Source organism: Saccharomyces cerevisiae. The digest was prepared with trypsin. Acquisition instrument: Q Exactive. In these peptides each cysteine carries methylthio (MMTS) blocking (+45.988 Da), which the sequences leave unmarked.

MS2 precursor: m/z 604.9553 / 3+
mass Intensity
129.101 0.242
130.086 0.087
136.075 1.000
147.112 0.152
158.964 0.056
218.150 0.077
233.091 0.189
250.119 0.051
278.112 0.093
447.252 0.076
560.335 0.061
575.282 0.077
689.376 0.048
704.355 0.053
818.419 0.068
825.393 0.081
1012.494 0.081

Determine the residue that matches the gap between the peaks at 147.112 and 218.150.
Gap: 71.038 | Match: alanine (A) | Residue mass: 71.037

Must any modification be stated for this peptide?
None.

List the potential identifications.
YNEEKHGHEELTQAK
Reliability: confident, 99%

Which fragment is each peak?
y1 +K (147.112), y2 +A (218.150), y4 +TQ (447.252), y5 +L (560.335), y6 +E (689.376), y7 +E (818.419), y9 +GH (1012.494), y10^2 +H (575.282), y14^2 (825.393), b2 +YN (278.112), y1-H2O (129.101), y1-NH3 (130.086), a2 (250.119), immonium Y (136.075)

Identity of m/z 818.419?
That peak, m/z 818.419, is y7: the last 7 residues (EELTQAK), charge 1+.

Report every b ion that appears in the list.
b2.

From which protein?
Heat shock protein 104 (HSP104, P31539), residues 466 to 480.

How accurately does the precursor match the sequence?
From the calculated m/z, 604.9552, an error of +0.1 ppm follows.